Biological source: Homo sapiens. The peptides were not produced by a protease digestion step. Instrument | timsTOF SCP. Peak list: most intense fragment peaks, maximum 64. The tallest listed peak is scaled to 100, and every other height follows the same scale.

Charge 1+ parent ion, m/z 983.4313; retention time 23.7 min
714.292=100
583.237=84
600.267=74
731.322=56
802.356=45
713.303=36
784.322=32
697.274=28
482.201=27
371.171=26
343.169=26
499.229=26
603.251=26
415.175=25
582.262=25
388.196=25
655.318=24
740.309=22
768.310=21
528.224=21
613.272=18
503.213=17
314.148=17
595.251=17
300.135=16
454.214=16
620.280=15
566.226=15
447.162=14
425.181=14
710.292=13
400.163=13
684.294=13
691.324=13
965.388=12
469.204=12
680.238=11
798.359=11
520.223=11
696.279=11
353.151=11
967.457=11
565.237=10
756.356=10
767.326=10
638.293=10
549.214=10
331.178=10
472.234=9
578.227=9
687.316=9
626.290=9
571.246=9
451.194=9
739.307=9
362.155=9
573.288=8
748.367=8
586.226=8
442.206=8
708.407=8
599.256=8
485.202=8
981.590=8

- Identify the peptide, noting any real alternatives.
  GQNAQTMAY, 0.99

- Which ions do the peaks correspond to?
  m/z 485.202: y4
m/z 613.272: y5
m/z 684.294: y6
m/z 798.359: y7
m/z 300.135: b3
m/z 371.171: b4
m/z 499.229: b5
m/z 600.267: b6
m/z 731.322: b7
m/z 802.356: b8
m/z 595.251: y5-H2O
m/z 353.151: b4-H2O
m/z 482.201: b5-NH3
m/z 582.262: b6-H2O
m/z 583.237: b6-NH3
m/z 713.303: b7-H2O
m/z 714.292: b7-NH3
m/z 784.322: b8-H2O
m/z 314.148: internal QNA
m/z 442.206: internal QNAQ